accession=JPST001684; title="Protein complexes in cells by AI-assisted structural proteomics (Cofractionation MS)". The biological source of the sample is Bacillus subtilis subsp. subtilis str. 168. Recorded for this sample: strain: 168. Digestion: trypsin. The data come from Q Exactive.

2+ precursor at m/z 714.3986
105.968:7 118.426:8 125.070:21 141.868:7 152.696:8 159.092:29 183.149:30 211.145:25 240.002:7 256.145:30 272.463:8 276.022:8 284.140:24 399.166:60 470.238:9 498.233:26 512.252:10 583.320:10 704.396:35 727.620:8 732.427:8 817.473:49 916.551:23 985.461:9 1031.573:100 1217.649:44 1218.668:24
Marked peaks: 704.396 is y6; 817.473 is y7; 916.551 is y8; 1031.573 is y9; 1217.649 is y10; 211.145 is b2; 512.252 is b4; 183.149 is a2; 256.145 is PW-CO internal; 284.140 is PW internal; 399.166 is PWD internal; 498.233 is PWDV internal; 159.092 is imm. W
Putative IDs:
- IPWDVLEVISTR, probability 0.90
Formula: C66H106N16O19
Calculated monoisotopic mass: 1426.7820 Da
Precursor error: +0.4 ppm
Share of listed intensity explained: 77%
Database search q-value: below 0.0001
Protein's organism: Bacillus subtilis
Neutral mass: 1426.783 Da
Residues the ladder does not order: I1-P2, E7-R12